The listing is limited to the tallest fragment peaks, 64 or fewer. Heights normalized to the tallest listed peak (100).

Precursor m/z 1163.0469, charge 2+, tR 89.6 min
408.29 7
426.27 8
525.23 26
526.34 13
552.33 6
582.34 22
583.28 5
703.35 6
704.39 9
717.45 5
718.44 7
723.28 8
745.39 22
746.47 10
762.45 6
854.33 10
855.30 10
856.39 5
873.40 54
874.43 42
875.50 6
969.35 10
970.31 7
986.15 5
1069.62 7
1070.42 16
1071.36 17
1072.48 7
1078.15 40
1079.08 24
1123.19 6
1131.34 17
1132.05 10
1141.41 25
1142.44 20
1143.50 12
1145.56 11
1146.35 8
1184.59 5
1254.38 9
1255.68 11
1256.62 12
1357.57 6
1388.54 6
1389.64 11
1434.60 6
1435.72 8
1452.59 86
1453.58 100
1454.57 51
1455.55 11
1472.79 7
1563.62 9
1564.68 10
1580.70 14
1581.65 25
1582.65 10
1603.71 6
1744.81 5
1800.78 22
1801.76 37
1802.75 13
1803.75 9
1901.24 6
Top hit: [Carbamidomethyl]-IPSAVGYQPTLATDMGSM[Oxidation]QER - favoured; alternatively [Carbamidomethyl]-IPSAVGYQPTLATDM[Oxidation]GSMQER - outside chance
Precursor neutral mass: 2324.079 Da
Peaks accounted for under the best match: 408.29 (b_4-H2O+) | 426.27 (b_4+) | 525.23 (b_5+) | 526.34 (b_5+ 13C) | 582.34 (b_6+) | 583.28 (b_6+ 13C) | 717.45 (a_7+) | 723.28 (y_6+) | 745.39 (b_7+) | 746.47 (b_7+ 13C) | 854.33 (y_7+) | 855.30 (b_8-H2O+) | 873.40 (b_8+) | 969.35 (y_8+) | 970.31 (y_8+ 13C) | 986.15 (y_18++) | 1070.42 (y_9+) | 1078.15 (y_20++) | 1141.41 (y_10+) | 1142.44 (y_10+ 13C) | 1184.59 (b_11+) | 1254.38 (y_11+) | 1255.68 (b_12+) | 1434.60 (y_13-H2O+) | 1452.59 (y_13+) | 1563.62 (y_14-NH3+) | 1564.68 (y_14-NH3+ 13C) | 1580.70 (y_14+) | 1800.78 (y_16+)

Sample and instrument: The sample under study is from Magallana gigas. Sample details: material: gill mitochondria; extract: phosphoprotein-enriched mitochondrial proteins. Enzyme used for proteolysis: trypsin. These are CID spectra. The fragment scans are low resolution (about ±0.5 m/z).